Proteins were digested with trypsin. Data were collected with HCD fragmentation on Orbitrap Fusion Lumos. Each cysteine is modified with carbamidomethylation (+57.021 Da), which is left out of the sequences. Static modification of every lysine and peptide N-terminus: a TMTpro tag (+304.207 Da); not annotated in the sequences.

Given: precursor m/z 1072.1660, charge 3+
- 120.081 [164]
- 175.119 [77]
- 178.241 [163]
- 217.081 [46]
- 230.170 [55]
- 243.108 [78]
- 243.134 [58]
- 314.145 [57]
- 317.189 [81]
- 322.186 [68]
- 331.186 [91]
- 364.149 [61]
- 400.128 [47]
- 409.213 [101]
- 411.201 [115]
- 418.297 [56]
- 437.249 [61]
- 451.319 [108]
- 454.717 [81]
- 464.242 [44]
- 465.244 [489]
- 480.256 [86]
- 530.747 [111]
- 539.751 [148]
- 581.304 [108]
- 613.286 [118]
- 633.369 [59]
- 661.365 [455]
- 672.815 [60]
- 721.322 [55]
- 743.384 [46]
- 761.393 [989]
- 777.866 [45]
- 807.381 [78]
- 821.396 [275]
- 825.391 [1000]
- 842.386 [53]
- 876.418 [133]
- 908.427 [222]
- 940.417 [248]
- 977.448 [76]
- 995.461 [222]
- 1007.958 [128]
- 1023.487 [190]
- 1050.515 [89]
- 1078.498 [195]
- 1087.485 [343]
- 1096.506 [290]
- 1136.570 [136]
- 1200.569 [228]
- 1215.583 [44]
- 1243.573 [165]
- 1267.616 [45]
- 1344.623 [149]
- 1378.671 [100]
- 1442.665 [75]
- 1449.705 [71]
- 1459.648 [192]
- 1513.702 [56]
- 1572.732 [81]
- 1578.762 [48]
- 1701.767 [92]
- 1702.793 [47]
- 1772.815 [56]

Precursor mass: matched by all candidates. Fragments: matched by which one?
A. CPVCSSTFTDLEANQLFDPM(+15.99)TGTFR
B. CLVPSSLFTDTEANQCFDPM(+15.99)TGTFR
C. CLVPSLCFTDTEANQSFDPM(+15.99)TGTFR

Final answer: A, CPVCSSTFTDLEANQLFDPM(+15.99)TGTFR.

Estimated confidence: 0.99
Interpreted peaks: imm F at 120.081, y(1) at 175.119, internal TD at 217.081, internal NQ at 243.108, internal LE at 243.134, internal ANQ at 314.145, y(2) at 322.186, internal FTD at 364.149, a(1) at 437.249, b(1) at 465.244, y(4) at 480.256, y(5) at 581.304, a(3) at 633.369, b(3) at 661.365, y(7)-CH4SO at 761.393, y(7)-H2O at 807.381, b(4) at 821.396, y(7) at 825.391, y(8)-CH4SO at 876.418, b(5) at 908.427, y(8) at 940.417, b(6)-H2O at 977.448, b(6) at 995.461, y(9)-CH4SO at 1023.487, b(7)-H2O at 1078.498, y(9) at 1087.485, b(7) at 1096.506, y(10)-CH4SO at 1136.570, y(10) at 1200.569, a(8) at 1215.583, b(8) at 1243.573, b(9) at 1344.623, y(12)-CH4SO at 1378.671, y(12) at 1442.665, y(13)-CH4SO at 1449.705, b(10) at 1459.648, y(13) at 1513.702, b(11) at 1572.732, b(12) at 1701.767, b(13) at 1772.815